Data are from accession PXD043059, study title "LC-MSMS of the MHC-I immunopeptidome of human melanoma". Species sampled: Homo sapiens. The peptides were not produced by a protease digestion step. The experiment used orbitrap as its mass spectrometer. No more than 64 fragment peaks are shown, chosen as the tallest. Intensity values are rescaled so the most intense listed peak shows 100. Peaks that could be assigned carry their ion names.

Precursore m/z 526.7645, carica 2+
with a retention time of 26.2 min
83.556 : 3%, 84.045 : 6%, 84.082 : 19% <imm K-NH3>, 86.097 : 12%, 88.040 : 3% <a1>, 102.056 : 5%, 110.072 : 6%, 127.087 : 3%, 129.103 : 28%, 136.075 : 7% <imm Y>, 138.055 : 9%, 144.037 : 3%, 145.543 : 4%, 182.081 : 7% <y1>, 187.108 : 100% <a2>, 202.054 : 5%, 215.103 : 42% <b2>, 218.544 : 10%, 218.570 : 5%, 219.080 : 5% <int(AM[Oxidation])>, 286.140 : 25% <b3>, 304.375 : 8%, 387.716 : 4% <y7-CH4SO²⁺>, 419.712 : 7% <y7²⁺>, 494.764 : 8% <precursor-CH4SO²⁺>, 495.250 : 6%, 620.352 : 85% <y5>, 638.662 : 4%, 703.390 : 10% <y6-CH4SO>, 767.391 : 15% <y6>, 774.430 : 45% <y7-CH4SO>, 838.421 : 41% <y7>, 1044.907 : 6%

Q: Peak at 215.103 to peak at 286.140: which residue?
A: A difference of 71.037 is observed; it matches alanine (A), residue mass 71.037.

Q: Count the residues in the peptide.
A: Length: 9 residues.

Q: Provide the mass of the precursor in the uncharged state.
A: Multiplying (m/z − 1.00728) by 2 gives a neutral mass of 1051.514 Da.

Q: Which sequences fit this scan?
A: DVAM[Oxidation]PRKGY, 0.98